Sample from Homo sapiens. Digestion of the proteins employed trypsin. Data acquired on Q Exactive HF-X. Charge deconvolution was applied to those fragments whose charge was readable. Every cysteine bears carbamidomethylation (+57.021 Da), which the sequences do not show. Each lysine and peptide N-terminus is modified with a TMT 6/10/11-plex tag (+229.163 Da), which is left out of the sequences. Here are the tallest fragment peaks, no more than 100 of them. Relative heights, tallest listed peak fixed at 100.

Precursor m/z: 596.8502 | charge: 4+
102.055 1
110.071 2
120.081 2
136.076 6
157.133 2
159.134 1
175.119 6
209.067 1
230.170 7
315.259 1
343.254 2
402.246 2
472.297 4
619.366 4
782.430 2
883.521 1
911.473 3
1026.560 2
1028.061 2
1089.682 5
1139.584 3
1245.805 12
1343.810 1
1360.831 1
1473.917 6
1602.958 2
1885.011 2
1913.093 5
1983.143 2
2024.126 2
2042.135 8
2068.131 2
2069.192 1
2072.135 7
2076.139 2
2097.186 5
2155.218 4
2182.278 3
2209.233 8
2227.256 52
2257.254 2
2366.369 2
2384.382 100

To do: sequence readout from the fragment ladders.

In neutral form, the 4+ precursor at m/z 596.8502 has a mass of 2383.372 Da.

We read the y series from the C-terminus, starting from water plus a proton (19.018):
y1 175.119: +156.101 = R
y3 402.246: +227.127 = tentatively A + R, or L/I + N, or Q + V, order unknown
y? 1245.805: +843.559 = a gap (residues unknown)
y? 1360.831: +115.026 = D
y? 1473.917: +113.086 = L/I
y? 1602.958: +129.041 = E
y? 1913.093: +310.135 = tentatively F + Y, order unknown
y? 2042.135: +129.042 = E
Last y ion to MH+: 342.24 = L/I with the terminal +229.16

We read the b series from the N-terminus, starting from a proton (1.007):
b1 343.254: +342.247 = L/I with the terminal +229.16
b2 472.297: +129.043 = E
b3 619.366: +147.069 = F
b4 782.430: +163.064 = Y
b5 911.473: +129.043 = E
b7 1139.584: +228.111 = tentatively D + L/I, or E + V, or M + P, order unknown
b? 1983.143: +843.559 = a gap (residues unknown)
b? 2097.186: +114.043 = N
Remaining mass between the last b ion and MH+ - H2O: 269.18 = tentatively L/I + R, order unknown

From b 2097.186, y 175.119 and the neutral mass: 113.08 = L/I

The steps fix LEFYELD(843.559 Da)NLR, where a mass stands for residues that they leave open. Read L as L or I.

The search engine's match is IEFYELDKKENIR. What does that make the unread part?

- K[TMT6plex]K[TMT6plex]E: calculated 843.558, observed 843.559
The peptide's calculated mass is 2383.372 Da.

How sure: very strong
Annotated peaks:
102.055: immonium E
120.081: immonium F
136.076: immonium Y
175.119: y1
230.170: intact tag
315.259: a1
343.254: b1
402.246: y3
472.297: b2
619.366: b3
782.430: b4
883.521: y10 2+
911.473: b5
1139.584: b7
1245.805: y6
1343.810: y7-NH3
1360.831: y7
1473.917: y8
1602.958: y9
1913.093: y11
1983.143: b10
2024.126: y12-H2O
2042.135: y12
2069.192: a11
2097.186: b11
2384.382: precursor